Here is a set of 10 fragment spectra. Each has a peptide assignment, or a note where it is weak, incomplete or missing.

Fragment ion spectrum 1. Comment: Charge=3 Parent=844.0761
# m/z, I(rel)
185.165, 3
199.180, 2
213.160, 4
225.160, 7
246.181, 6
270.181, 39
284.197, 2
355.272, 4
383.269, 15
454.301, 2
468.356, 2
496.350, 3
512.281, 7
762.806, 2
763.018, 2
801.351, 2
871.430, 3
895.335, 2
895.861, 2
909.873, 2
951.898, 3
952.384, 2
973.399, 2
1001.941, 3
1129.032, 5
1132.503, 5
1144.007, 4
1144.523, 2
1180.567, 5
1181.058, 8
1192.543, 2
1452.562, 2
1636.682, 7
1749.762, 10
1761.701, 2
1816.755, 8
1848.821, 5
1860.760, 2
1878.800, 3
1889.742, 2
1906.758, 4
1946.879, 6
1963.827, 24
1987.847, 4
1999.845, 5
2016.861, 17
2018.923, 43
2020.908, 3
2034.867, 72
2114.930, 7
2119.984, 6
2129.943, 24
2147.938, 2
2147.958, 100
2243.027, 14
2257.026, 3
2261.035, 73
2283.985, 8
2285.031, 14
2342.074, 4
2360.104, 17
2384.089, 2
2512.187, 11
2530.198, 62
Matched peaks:
* 246.181 = y2
* 512.281 = y4
* 801.351 = y12++
* 1816.755 = y14
* 1963.827 = y15
* 2034.867 = y16
* 2261.035 = y18
* 2360.104 = y19
* 1180.567 = y19++
* 270.181 = b3
* 383.269 = b4
* 496.350 = b5
* 2018.923 = b17
* 2147.958 = b18
* 2285.031 = b19
* 2384.089 = b20
* 1192.543 = b20++
* 973.399 = y15-H2O++
* 2016.861 = y16-H2O
* 2243.027 = y18-H2O
* 2342.074 = y19-H2O
* 2129.943 = b18-H2O
* 355.272 = a4
* 468.356 = a5
* 2119.984 = a18
* 2257.026 = a19
* 2530.198 = prec
* 185.165 = internal LV-CO
* 213.160 = internal LV
Rank 1: GLVLIAFSQYLQQC(cam)PFDEHVK, carrying a calcium ion in place of two protons (+37.947 Da) at an undetermined site
Assignment confidence: good, 90%
Alternative assignments: none

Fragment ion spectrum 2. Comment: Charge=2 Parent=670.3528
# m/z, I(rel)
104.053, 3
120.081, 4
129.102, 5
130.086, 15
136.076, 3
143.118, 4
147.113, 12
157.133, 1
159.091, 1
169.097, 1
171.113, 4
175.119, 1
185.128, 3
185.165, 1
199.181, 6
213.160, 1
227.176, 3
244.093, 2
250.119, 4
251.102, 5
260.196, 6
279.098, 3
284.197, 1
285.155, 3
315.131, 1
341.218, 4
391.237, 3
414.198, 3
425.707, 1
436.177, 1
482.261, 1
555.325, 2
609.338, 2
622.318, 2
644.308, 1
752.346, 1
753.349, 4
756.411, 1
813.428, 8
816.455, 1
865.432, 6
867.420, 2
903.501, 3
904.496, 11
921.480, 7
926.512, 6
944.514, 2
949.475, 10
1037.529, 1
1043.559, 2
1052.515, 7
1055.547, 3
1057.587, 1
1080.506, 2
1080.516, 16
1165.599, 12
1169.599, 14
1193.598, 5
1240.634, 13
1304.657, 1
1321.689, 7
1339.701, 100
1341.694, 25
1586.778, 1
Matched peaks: no ion series assigned
Rank 1: no confident match

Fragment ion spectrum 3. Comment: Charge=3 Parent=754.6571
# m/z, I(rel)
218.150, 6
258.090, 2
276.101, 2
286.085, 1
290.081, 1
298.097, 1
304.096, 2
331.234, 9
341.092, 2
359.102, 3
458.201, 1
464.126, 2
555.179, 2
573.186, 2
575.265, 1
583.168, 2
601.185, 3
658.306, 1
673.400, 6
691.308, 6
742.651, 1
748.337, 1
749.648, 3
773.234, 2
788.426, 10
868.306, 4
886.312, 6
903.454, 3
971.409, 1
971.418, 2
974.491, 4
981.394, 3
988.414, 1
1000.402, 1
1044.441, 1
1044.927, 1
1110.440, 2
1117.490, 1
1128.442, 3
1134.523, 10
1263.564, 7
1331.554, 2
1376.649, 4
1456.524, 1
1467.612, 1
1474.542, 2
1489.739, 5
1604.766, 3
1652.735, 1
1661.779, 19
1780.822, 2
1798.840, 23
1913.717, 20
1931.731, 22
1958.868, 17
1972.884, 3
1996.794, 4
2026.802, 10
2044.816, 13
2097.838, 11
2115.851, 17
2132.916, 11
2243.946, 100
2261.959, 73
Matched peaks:
* 218.150 = y2
* 331.234 = y3
* 673.400 = y6
* 788.426 = y7
* 903.454 = y8
* 974.491 = y9
* 1134.523 = y10
* 1263.564 = y11
* 1376.649 = y12
* 1489.739 = y13
* 1604.766 = y14
* 1661.779 = y15
* 1798.840 = y16
* 1958.868 = y17
* 2132.916 = y18
* 304.096 = b2
* 464.126 = b3
* 601.185 = b4
* 773.234 = b6
* 886.312 = b7
* 1128.442 = b9
* 1474.542 = b12
* 1931.731 = b16
* 2044.816 = b17
* 2115.851 = b18
* 1117.490 = y10-NH3
* 1780.822 = y16-H2O
* 971.418 = y17-NH3++
* 286.085 = b2-H2O
* 868.306 = b7-H2O
* 981.394 = b8-H2O
* 1110.440 = b9-H2O
* 1456.524 = b12-H2O
* 1913.717 = b16-H2O
* 2026.802 = b17-H2O
* 2097.838 = b18-H2O
* 276.101 = a2
* 2261.959 = prec
* 290.081 = internal EC(cam)
* 298.097 = internal C(cam)H
* 458.201 = internal ADDR
Rank 1: EC(pam)C(cam)HGDLLEC(cam)ADDRADLAK
Assignment confidence: good, 90%
Alternative assignments: none
Order not shown by the fragments: R14-D16

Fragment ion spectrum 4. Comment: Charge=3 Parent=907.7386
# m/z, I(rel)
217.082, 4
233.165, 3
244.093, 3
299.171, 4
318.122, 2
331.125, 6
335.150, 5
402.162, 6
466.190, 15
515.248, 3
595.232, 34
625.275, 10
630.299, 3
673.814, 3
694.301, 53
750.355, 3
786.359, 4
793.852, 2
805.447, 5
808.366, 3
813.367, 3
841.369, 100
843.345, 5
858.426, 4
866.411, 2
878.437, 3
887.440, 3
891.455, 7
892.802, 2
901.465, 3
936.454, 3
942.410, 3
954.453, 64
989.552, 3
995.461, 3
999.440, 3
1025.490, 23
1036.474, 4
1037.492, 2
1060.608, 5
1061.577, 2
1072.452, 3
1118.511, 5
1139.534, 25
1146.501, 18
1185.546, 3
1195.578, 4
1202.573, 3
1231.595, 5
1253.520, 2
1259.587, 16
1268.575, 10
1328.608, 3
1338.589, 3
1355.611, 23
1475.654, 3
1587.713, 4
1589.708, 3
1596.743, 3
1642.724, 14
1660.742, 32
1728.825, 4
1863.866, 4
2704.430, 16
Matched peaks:
* 335.150 = y2
* 466.190 = y3
* 694.301 = y5
* 841.369 = y6
* 954.453 = y7
* 1025.490 = y8
* 1139.534 = y9
* 1268.575 = y10
* 1355.611 = y11
* 995.461 = y17++
* 318.122 = y2-NH3
* 1338.589 = y11-NH3
* 217.082 = internal SE
* 244.093 = internal EN
* 299.171 = internal NAL
* 331.125 = internal SEN
* 402.162 = internal SENA
Rank 1: GC(cam)TM(diox)LHPGYGFLSENALFVEMC(cam)R
Assignment confidence: good, 85%
Alternative assignments: none
Order not shown by the fragments: G1-H6, P7-L12, V19-E20, C22-R23

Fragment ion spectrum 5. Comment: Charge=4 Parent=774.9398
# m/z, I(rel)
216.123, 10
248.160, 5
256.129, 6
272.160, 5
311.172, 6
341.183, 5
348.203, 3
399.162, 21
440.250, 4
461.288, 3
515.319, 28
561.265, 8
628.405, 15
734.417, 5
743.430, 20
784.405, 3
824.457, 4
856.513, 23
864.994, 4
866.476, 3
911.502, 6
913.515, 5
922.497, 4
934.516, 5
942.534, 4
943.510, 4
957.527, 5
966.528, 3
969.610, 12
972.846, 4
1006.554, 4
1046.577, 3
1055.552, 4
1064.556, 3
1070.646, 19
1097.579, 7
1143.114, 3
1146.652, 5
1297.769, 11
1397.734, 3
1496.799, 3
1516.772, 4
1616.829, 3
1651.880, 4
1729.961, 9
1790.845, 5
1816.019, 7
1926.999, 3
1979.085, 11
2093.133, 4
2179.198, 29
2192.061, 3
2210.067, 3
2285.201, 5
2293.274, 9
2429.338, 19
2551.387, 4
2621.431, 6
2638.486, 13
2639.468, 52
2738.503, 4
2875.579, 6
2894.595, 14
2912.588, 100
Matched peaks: no ion series assigned
Rank 1: not identified

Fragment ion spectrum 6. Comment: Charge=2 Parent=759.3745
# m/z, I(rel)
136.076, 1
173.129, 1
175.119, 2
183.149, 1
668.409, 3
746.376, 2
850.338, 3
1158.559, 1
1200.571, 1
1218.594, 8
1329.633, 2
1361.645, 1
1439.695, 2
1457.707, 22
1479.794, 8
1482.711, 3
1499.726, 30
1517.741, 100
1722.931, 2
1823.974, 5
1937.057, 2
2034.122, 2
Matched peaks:
* 175.119 = y1
* 668.409 = y6-NH3
* 1329.633 = y11-H2O
* 1517.741 = prec
* 136.076 = immonium Y
Rank 1: LGEYGFQNALIVR + a calcium ion in place of two protons (+37.947 Da) (site open)
Assignment confidence: tentative, 40%
Alternative assignments: none

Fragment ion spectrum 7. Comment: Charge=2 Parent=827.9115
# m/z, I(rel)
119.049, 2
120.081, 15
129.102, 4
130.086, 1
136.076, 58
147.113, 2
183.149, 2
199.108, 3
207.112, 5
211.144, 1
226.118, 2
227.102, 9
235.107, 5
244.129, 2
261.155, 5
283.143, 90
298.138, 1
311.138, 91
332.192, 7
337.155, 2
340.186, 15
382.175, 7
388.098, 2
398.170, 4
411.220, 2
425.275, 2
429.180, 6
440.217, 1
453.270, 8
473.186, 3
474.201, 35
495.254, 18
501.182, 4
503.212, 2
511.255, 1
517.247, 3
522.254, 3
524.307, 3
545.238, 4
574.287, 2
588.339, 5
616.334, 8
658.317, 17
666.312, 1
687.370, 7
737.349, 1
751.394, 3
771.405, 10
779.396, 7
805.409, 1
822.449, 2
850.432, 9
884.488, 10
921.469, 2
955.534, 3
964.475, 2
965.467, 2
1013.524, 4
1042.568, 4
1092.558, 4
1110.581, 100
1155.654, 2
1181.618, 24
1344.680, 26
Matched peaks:
* 147.113 = y1
* 261.155 = y2
* 332.192 = y3
* 495.254 = y4
* 658.317 = y5
* 771.405 = y6
* 884.488 = y7
* 1013.524 = y8
* 1110.581 = y9
* 1181.618 = y10
* 1344.680 = y11
* 311.138 = b2
* 474.201 = b3
* 545.238 = b4
* 129.102 = y1-H2O
* 130.086 = y1-NH3
* 244.129 = y2-NH3
* 283.143 = a2
* 517.247 = a4
* 199.108 = internal PE-CO
* 207.112 = internal YA-CO
* 227.102 = internal PE
* 235.107 = internal YA
* 298.138 = internal APE
* 340.186 = internal PEL
* 382.175 = internal FYA
* 398.170 = internal YYA
* 411.220 = internal APEL
* 440.217 = internal LYY
* 453.270 = internal PELL
* 511.255 = internal LYYA
* 616.334 = internal PELLY
* 779.396 = internal PELLYY
* 120.081 = immonium F
* 136.076 = immonium Y
Rank 1: YFYAPELLYYANK
Assignment confidence: firm, 99%
Alternative assignments: none
Order not shown by the fragments: Y1-F2

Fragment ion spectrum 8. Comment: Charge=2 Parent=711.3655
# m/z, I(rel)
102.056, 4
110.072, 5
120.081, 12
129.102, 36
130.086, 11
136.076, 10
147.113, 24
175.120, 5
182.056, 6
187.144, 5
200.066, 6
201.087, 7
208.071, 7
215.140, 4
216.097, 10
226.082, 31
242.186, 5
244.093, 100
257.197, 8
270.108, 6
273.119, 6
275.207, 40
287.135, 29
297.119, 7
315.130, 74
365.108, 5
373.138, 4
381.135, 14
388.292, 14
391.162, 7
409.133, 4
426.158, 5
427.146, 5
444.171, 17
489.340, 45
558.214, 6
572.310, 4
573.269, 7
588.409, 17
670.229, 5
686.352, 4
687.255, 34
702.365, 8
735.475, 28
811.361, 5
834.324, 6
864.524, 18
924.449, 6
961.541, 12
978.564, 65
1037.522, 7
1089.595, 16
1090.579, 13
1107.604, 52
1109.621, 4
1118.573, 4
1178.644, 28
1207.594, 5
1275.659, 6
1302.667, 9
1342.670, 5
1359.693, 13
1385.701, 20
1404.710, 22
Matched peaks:
* 147.113 = y1
* 275.207 = y2
* 388.292 = y3
* 489.340 = y4
* 588.409 = y5
* 735.475 = y6
* 864.524 = y7
* 978.564 = y8
* 1107.604 = y9
* 1178.644 = y10
* 244.093 = b2
* 315.130 = b3
* 444.171 = b4
* 558.214 = b5
* 687.255 = b6
* 834.324 = b7
* 129.102 = y1-H2O
* 130.086 = y1-NH3
* 257.197 = y2-H2O
* 961.541 = y8-NH3
* 1089.595 = y9-H2O
* 1090.579 = y9-NH3
* 1275.659 = y11-NH3
* 226.082 = b2-H2O
* 297.119 = b3-H2O
* 426.158 = b4-H2O
* 427.146 = b4-NH3
* 670.229 = b6-NH3
* 102.056 = a1
* 216.097 = a2
* 287.135 = a3
* 702.365 = prec-H2O++
* 187.144 = internal TI-CO
* 201.087 = internal AE
* 215.140 = internal TI
* 242.186 = internal IK
* 373.138 = internal ENE
* 391.162 = internal NEF
* 120.081 = immonium F
Rank 1: (fo)-TNAENEFVTIKK
Assignment confidence: good, 85%
Alternative assignments: none
Order not shown by the fragments: T1-N2

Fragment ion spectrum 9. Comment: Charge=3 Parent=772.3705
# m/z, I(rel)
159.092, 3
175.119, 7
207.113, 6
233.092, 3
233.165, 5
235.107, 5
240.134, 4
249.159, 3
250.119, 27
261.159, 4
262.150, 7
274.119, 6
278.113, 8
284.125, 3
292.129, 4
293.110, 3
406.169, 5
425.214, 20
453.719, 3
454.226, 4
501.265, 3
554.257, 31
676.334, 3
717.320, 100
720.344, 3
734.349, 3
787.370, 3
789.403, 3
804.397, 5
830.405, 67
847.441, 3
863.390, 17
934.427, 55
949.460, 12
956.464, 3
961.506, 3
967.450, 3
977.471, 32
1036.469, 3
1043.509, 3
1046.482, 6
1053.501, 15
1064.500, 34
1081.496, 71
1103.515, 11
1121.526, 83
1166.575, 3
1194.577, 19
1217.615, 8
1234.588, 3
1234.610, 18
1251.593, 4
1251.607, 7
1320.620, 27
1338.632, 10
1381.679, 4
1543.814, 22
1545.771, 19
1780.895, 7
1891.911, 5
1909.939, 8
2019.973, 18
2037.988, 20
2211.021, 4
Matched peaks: no ion series assigned
Rank 1: none found

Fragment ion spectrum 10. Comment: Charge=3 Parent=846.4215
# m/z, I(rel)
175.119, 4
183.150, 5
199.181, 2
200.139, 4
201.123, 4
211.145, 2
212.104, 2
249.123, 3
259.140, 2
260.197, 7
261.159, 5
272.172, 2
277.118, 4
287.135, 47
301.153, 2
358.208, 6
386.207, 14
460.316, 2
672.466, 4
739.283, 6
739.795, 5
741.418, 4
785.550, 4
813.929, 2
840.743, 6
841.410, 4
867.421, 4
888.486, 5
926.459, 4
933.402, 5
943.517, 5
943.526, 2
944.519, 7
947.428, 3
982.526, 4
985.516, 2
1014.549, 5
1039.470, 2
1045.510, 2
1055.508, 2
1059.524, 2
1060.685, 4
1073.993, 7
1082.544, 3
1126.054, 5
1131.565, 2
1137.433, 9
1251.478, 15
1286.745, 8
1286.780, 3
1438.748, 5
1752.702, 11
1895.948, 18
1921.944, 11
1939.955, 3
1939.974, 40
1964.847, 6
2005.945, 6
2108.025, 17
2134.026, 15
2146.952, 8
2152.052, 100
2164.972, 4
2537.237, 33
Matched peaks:
* 260.197 = y2
* 460.316 = y4
* 672.466 = y6
* 785.550 = y7
* 1060.685 = y9
* 1286.780 = y11
* 1939.974 = y17
* 2152.052 = y19
* 1126.054 = y20++
* 287.135 = b3
* 386.207 = b4
* 1137.433 = b11
* 1251.478 = b12
* 1752.702 = b16
* 1964.847 = b18
* 2164.972 = b20
* 1921.944 = y17-H2O
* 2134.026 = y19-H2O
* 2146.952 = b20-H2O
* 259.140 = a3
* 358.208 = a4
* 840.743 = prec-NH3+++
* 2537.237 = prec
* 201.123 = internal LS
* 212.104 = internal NP
* 249.123 = internal EF-CO
* 277.118 = internal EF
Rank 1: TGQVPDPTSTDNPEFQIVLSIIK with a potassium ion in place of a proton (+37.956 Da); the site is not settled
Assignment confidence: good, 90%
Alternative assignments: none

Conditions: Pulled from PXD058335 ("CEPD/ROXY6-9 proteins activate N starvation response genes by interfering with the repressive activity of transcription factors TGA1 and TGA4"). The sample comes from Arabidopsis thaliana. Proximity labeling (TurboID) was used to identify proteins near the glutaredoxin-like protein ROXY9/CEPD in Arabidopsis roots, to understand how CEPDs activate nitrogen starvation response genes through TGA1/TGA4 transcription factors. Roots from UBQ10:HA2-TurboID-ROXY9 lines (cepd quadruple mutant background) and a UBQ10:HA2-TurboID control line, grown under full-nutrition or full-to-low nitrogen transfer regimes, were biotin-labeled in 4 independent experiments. The sample was digested using trypsin. For these measurements the instrument was Q Exactive HF. Peaks come from MaxQuant's processed lists, in which most multiply charged fragments are given as 1+.